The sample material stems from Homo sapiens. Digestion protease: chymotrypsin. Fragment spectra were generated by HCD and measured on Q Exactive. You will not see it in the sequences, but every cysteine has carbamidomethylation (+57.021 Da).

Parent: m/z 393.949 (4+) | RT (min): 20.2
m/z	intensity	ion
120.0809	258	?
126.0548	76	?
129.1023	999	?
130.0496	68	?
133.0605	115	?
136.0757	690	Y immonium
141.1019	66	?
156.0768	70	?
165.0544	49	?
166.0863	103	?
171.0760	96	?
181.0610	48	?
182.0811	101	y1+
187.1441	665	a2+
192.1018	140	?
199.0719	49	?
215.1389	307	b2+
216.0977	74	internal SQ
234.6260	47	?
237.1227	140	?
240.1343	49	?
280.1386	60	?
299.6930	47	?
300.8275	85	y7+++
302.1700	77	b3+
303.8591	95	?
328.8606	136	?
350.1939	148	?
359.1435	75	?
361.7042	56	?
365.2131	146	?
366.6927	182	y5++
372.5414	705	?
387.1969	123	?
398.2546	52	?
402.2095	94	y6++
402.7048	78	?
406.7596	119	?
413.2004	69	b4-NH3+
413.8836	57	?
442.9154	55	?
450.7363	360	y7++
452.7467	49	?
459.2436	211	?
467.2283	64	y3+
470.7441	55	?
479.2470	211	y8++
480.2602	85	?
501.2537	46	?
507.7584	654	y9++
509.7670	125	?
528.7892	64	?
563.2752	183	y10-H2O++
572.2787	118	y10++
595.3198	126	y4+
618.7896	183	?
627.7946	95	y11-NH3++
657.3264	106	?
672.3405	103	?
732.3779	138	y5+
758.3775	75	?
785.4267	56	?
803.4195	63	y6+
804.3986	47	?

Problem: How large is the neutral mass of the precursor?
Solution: Subtract 1.00728 from the m/z and multiply the result by 4: 1571.767 Da.

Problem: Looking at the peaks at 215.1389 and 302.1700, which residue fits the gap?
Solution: The step is 87.0311; serine (S) has residue mass 87.0320 and matches it.

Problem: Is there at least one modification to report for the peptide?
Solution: No, there is none to report.

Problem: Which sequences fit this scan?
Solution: TLSQEGGPAHKREY, almost certain

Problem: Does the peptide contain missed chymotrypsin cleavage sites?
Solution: 1, located after L2.

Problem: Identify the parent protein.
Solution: Interferon-inducible double-stranded RNA-dependent protein kinase activator A (PRKRA, O75569), residues 146 to 159.

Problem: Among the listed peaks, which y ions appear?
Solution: y1, y3, y4, y5, y6, y7, y8, y9 and y10.

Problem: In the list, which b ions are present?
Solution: b2 and b3.